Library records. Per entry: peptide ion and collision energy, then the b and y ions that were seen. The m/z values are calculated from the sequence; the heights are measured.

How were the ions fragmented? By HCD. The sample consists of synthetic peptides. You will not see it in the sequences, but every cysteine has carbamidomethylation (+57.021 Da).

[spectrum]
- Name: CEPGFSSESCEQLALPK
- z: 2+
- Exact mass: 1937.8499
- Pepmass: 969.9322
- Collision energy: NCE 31
M/Z	Relative intensity	Ion
147.113	20	y1
244.166	100	y2
290.081	26	b2
357.250	28	y3
387.133	5	b3
428.287	13	y4
444.155	4	b4
523.271	2	y9 2+
541.371	3	y5
587.792	3	y10 2+
591.223	5	b5
631.308	3	y11 2+
669.429	3	y6
678.255	3	b6
765.287	2	b7
798.472	8	y7
825.396	22	y15 2+
958.503	5	y8
981.362	1	b9
1045.535	9	y9
1174.577	7	y10
1261.609	8	y11
1270.435	1	b11
1348.641	9	y12
1552.731	8	y14
1649.784	11	y15

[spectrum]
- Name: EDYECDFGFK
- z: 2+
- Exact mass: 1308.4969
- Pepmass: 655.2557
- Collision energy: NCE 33
M/Z	Relative intensity	Ion
147.113	32	y1
245.077	43	b2
294.181	21	y2
351.203	61	y3
387.168	3	y6 2+
408.140	9	b3
498.271	72	y4
613.298	38	y5
773.329	100	y6
902.371	66	y7
1065.435	28	y8
1180.462	8	y9

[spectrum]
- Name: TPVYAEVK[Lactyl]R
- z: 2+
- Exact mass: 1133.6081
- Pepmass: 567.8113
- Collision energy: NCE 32
M/Z	Relative intensity	Ion
175.119	25	y1
199.108	30	b2
298.176	29	b3
375.235	4	y2
419.227	2	y6 2+
461.239	12	b4
468.761	4	y7 2+
474.303	16	y3
517.287	19	y8 2+
532.277	3	b5
603.346	21	y4
661.319	21	b6
674.383	62	y5
760.388	1	b7
837.446	100	y6
936.515	36	y7
1033.568	3	y8

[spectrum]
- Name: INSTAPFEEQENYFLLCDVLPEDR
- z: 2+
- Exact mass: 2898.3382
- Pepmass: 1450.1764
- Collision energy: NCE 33
M/Z	Relative intensity	Ion
175.119	54	y1
290.146	30	y2
516.241	100	y4
728.394	22	y6
1003.451	27	y8
1116.535	41	y9
1376.688	20	y11
1782.837	26	y14

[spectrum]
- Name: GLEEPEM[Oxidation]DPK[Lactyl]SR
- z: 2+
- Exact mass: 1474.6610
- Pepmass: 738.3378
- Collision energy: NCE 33
M/Z	Relative intensity	Ion
171.113	49	b2
175.119	35	y1
262.151	13	y2
300.155	25	b3
411.195	2	y6 2+
429.198	4	b4
462.267	3	y3
475.716	1	y7 2+
524.242	81	y8 2+
526.251	1	b5
559.320	100	y4
674.347	23	y5
821.382	17	y6
917.356	1	b8
950.425	13	y7
1047.478	90	y8
1176.520	11	y9
1305.563	5	y10